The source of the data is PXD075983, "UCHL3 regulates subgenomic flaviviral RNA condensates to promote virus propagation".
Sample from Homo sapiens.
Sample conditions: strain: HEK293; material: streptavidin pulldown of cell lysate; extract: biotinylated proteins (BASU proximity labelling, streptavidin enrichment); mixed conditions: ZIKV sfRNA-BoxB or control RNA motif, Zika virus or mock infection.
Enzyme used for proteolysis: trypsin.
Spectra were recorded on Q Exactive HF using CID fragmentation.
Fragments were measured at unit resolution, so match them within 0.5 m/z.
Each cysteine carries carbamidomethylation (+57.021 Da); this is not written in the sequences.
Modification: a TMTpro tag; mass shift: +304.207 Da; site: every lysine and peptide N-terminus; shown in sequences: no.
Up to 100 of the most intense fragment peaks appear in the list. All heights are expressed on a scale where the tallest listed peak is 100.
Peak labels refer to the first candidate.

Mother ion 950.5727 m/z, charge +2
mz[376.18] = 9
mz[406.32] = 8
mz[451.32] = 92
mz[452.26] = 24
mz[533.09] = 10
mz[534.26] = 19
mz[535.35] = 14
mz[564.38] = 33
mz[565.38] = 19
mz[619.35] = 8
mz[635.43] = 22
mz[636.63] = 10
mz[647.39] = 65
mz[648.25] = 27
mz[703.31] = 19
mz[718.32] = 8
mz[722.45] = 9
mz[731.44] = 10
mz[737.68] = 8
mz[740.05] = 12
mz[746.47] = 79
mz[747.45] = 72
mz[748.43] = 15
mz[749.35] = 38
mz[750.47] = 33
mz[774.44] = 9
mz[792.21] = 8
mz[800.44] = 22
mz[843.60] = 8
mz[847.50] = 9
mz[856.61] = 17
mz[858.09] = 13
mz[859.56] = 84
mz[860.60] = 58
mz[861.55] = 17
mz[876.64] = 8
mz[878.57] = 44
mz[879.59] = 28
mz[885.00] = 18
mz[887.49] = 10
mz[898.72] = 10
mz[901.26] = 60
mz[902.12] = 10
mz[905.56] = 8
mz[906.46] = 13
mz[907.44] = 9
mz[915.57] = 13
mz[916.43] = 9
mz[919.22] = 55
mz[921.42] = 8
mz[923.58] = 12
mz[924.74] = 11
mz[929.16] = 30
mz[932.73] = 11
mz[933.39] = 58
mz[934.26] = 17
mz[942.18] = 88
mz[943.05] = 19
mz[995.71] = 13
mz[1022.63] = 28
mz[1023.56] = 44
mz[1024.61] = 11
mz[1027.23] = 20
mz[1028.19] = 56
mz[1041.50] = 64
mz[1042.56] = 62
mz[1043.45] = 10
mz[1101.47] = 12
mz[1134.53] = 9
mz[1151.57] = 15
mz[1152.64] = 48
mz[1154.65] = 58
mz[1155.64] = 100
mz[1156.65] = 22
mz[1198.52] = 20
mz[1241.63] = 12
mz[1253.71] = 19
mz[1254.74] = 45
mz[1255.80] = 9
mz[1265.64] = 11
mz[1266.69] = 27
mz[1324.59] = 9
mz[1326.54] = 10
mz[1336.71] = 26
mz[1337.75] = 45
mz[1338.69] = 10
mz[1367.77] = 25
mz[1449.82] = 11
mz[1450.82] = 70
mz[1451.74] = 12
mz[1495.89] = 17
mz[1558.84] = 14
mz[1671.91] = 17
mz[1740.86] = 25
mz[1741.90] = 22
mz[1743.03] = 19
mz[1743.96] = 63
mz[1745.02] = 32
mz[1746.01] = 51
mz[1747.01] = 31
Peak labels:
| m/z | ion |
|---|---|
| 451.32 | y1 +K |
| 564.38 | y2 +L |
| 635.43 | y3 +A |
| 749.35 | y4 +N |
| 878.57 | y5 +E |
| 1041.50 | y6 +Y |
| 1154.65 | y7 +L |
| 1253.71 | y8 +V |
| 406.32 | b1 +T |
| 534.26 | b2 +Q |
| 647.39 | b3 +L |
| 746.47 | b4 +V |
| 859.56 | b5 +L |
| 1022.63 | b6 +Y |
| 1151.57 | b7 +E |
| 1265.64 | b8 +N |
| 1336.71 | b9 +A |
| 1449.82 | b10 +L |
| 731.44 | y4-H2O |
| 619.35 | a3 |
| 452.26 | y1 M+1 |
| 636.63 | y3 M+1 |
| 648.25 | b3 M+1 |
| 860.60 | b5 M+1 |
| 879.59 | y5 M+1 |
Candidate sequences: {"TQLVLYENALK": "99%"}
Chemical formula: C75[13C]14H148N16[15N]4O24 | Monoisotopic mass: 1899.1326 Da | Share of listed intensity explained: 33% | Backbone bonds with an ion: 10 of 10 | Protein: FH1/FH2 domain-containing protein 1 (FHOD1, Q9Y613) | Protein's organism: Homo sapiens | Precursor neutral mass: 1899.131 Da | Order not shown by the fragments: none